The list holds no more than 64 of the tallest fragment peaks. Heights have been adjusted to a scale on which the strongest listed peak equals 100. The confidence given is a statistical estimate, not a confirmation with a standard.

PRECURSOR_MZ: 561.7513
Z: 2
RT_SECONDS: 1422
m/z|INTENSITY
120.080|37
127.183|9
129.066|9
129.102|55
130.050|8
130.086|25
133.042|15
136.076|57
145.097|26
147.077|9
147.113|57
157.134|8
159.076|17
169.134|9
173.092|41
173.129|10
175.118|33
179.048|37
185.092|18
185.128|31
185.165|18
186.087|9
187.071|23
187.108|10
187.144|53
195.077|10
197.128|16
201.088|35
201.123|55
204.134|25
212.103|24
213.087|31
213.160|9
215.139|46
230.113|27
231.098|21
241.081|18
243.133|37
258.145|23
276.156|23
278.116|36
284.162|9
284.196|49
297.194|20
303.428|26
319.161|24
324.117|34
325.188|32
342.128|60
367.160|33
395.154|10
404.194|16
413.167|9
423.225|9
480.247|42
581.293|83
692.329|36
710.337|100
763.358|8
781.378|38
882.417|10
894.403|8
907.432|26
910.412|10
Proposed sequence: (-17.03)-QETAETGFEK
Assignment confidence: almost certain
Formula: C48H71N11O20
Calculated monoisotopic mass: 1121.4877 Da
Bonds covered: 8 of 9
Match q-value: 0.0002
Observed mass: 1121.488 Da
Order taken from the database: Q1-E2
Assigned peaks: 120.080 Imm-F; 129.102 y1-H2O; 130.086 y1-NH3; 147.113 y1; 213.087 a2; 241.081 b2; 258.145 y2-H2O; 276.156 y2; 324.117 b3-H2O; 342.128 b3; 395.154 b4-H2O; 413.167 b4; 423.225 y3; 480.247 y4; 581.293 y5; 692.329 y6-H2O; 710.337 y6; 763.358 y7-H2O; 781.378 y7; 882.417 y8

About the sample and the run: Digestion protease: trypsin. Ion dissociation was performed by HCD.